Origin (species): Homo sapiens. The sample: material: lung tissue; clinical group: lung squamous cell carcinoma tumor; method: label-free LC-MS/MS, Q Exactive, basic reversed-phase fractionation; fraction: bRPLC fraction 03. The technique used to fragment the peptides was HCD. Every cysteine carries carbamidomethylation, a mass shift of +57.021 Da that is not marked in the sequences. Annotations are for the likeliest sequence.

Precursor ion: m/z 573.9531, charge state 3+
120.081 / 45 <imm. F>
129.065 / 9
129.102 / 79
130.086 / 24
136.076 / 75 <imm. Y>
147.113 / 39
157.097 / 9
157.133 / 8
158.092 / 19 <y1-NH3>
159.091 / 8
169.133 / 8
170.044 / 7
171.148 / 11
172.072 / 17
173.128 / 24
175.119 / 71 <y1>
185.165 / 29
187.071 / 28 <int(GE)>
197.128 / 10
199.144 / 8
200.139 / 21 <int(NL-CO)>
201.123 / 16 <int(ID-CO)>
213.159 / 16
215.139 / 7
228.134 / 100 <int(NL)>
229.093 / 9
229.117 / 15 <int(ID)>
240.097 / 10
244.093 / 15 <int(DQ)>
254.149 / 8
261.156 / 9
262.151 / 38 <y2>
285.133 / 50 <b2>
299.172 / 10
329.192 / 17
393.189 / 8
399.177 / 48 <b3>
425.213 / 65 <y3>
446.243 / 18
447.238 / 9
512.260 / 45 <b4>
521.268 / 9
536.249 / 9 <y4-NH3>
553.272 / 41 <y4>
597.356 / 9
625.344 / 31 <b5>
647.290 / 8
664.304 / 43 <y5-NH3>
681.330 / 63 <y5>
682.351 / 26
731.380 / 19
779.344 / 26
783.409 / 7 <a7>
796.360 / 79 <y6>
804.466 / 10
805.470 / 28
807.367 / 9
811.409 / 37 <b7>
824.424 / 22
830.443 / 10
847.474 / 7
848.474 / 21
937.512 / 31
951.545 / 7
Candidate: FHNLLGEIDQQYSR [0.99]
Mods: none; Formula: C76H114N22O24; Explained intensity: 60%; Protein: Signal transducer and activator of transcription 3 (STAT3, P40763); Species: Homo sapiens; Precursor neutral mass: 1718.837 Da